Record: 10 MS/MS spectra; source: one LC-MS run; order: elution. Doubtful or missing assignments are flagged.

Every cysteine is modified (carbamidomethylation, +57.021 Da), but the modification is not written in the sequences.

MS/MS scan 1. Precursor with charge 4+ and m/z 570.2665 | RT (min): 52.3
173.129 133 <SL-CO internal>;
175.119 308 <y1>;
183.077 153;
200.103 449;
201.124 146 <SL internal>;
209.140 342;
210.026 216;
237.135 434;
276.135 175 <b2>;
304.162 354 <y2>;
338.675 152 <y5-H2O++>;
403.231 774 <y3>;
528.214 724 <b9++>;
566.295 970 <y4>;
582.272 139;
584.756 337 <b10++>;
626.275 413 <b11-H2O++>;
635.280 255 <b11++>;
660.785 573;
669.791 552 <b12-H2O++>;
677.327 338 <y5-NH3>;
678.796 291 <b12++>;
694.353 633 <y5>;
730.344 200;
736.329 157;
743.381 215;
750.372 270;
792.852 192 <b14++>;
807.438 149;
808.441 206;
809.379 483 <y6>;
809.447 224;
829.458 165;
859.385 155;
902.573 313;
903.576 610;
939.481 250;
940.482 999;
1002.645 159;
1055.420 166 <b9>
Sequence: FQSSHHS(fo)TDITSLDQYVER
Chance of being right: 25%
Competing matches: FQS(fo)SHHSTDITSLDQYVER, probability 25%; FQSS(fo)HHSTDITSLDQYVER, probability 25%; FQSSHHST(fo)DITSLDQYVER, probability 15%
Too few site-determining ions to place the modification firmly.

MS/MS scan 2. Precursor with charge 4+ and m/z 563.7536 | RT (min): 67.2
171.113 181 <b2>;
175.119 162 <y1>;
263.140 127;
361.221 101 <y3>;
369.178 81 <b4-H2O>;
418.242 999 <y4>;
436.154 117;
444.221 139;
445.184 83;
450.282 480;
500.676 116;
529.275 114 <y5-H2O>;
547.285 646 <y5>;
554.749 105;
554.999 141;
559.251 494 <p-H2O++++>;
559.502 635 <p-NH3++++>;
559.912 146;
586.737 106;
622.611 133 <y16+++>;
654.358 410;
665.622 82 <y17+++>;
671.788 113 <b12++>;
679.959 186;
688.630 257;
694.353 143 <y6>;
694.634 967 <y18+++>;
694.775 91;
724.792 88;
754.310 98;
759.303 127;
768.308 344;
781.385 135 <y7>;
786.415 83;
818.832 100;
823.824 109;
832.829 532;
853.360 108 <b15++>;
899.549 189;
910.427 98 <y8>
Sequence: GLSEDTTEETLKESFEGSVR with a calcium ion in place of two protons (+37.947 Da); the site is not settled
Chance of being right: 90%

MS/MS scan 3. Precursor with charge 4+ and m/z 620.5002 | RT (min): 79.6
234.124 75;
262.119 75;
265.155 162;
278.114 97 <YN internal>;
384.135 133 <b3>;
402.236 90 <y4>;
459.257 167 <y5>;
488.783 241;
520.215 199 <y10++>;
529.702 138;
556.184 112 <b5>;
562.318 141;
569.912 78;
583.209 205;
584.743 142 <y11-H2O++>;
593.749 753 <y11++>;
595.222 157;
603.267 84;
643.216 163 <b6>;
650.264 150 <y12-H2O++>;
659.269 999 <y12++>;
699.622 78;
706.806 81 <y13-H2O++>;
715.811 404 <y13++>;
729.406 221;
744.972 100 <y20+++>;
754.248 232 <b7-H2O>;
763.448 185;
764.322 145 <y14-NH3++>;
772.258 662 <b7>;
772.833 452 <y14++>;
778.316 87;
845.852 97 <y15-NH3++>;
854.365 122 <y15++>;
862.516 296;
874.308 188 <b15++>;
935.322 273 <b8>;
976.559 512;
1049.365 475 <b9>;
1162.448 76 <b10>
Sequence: DMHGDSEYNIMFGPDICGPGTK plus a calcium ion in place of two protons (+37.947 Da), site not determined
Chance of being right: 90%

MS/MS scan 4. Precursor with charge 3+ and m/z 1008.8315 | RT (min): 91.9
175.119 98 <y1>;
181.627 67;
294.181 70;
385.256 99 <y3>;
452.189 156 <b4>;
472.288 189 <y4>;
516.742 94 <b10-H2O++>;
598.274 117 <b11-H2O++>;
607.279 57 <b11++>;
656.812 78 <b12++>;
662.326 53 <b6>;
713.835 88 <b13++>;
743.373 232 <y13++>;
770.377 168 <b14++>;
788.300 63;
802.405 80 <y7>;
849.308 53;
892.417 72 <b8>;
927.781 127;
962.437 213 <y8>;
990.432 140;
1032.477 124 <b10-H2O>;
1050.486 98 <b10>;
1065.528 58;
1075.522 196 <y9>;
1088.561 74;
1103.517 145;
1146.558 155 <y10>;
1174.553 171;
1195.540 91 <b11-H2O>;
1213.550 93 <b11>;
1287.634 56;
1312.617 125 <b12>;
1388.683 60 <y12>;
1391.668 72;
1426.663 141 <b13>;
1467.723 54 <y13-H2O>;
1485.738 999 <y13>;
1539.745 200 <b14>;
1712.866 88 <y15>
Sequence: ADHQPLTEASYVNLPT(fo)IALCNTDSPLR
Chance of being right: 35%
Competing matches: ADHQPLTEASYVNLPTIALCNT(fo)DSPLR, probability 20%
Too few site-determining ions to place the modification firmly.

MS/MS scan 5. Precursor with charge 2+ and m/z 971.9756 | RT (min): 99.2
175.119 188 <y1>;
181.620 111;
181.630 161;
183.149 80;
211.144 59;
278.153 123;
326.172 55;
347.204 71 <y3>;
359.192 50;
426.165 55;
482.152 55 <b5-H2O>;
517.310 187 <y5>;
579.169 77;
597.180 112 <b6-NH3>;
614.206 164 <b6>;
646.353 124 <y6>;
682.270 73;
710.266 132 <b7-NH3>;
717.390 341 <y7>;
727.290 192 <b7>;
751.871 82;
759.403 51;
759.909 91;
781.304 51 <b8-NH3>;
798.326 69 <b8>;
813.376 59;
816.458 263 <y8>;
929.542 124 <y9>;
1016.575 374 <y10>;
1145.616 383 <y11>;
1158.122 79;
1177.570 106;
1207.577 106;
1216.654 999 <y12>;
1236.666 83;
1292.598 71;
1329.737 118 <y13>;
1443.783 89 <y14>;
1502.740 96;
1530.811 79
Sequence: DTN(-nh3)GENIAESLVAEGLATR
Chance of being right: 70%

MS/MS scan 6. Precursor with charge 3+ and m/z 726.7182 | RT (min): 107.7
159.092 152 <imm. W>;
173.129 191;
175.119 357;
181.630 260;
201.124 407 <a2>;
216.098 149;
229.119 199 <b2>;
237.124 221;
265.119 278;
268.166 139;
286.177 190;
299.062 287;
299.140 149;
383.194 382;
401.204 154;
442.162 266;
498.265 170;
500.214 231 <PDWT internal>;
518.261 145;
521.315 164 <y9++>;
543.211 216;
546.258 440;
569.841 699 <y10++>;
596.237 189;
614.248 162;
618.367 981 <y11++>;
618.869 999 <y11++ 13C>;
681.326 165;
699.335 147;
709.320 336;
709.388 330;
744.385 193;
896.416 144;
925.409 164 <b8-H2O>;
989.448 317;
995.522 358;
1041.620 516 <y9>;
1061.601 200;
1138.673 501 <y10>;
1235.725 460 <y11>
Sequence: EVSQPDWTPPPEVTLLLT(fo)K
Chance of being right: 20%
Competing matches: EVSQPDWTPPPEVT(fo)LLLTK, probability 15%
Too few site-determining ions to place the modification firmly.

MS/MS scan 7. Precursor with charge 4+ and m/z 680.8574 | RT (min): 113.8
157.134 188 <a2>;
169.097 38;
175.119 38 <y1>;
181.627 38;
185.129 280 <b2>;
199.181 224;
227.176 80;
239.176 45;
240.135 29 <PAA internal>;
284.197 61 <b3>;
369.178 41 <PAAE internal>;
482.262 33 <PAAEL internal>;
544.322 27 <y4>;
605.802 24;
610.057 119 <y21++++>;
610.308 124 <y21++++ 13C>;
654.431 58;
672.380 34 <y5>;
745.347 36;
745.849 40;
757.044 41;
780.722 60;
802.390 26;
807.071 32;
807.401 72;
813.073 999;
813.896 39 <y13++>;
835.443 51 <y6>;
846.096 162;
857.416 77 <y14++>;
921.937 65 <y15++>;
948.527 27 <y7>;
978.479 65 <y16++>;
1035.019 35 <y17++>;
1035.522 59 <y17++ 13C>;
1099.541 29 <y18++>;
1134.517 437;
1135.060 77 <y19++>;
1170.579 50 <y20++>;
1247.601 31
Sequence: ALVPAAELLESGVINQELYQQLQR with a potassium ion in place of a proton (+37.956 Da) (unlocalised)
Chance of being right: 90%

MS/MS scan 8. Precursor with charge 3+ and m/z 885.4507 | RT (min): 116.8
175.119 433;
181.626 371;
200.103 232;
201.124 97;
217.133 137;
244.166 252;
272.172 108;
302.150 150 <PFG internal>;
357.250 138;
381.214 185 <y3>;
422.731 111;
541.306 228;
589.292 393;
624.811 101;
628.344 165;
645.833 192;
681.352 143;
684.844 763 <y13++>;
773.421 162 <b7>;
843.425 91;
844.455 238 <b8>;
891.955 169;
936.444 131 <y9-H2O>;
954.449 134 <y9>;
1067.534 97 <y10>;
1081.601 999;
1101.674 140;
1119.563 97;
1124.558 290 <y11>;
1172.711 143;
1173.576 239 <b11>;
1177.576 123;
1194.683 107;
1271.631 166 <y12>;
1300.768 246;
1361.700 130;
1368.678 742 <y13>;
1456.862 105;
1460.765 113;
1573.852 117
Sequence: QFLLAAEAVDDIPFGITS(fo)NSGVFSK
Chance of being right: 15%
Competing matches: QFLLAAEAVDDIPFGITSNS(fo)GVFSK, probability 15%; QFLLAAEAVDDIPFGIT(fo)SNSGVFSK, probability 10%
Too few site-determining ions to place the modification firmly.

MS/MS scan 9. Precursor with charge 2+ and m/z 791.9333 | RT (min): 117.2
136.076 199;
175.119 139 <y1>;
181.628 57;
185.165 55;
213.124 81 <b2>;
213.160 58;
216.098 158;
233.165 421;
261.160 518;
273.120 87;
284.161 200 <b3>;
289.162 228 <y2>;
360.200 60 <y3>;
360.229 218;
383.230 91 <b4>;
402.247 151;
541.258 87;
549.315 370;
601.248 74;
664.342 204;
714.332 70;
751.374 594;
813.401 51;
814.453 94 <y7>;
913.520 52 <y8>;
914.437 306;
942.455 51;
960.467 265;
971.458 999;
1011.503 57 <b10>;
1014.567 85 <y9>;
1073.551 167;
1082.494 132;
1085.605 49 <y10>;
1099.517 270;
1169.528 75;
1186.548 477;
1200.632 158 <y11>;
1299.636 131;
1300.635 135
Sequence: (fo)-LAAVDATVNQVLANR
Chance of being right: 85%
Monoisotopic mass: 1581.8475 Da; Matched intensity: 17%

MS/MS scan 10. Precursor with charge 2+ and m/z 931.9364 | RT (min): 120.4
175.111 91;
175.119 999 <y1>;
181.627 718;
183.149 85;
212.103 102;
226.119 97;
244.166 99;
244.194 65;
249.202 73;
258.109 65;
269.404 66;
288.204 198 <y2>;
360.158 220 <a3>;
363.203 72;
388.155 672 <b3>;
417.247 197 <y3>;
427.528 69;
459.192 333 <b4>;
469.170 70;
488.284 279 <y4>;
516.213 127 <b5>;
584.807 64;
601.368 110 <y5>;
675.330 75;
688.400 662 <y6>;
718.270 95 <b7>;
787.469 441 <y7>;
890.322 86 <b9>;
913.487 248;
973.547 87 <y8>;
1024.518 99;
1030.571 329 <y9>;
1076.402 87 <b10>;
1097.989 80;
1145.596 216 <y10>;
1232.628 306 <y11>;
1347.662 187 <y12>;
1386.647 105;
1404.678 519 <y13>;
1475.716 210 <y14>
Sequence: (fo)-MDLAGDSDGWVSLAELR
Chance of being right: 90%
Monoisotopic mass: 1861.8516 Da; Matched intensity: 73%

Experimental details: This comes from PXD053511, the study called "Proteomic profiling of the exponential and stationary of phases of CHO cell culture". Species of origin: Cricetulus griseus. The peptides come from proteins digested with trypsin. Instrument = Orbitrap Eclipse; fragmentation = HCD.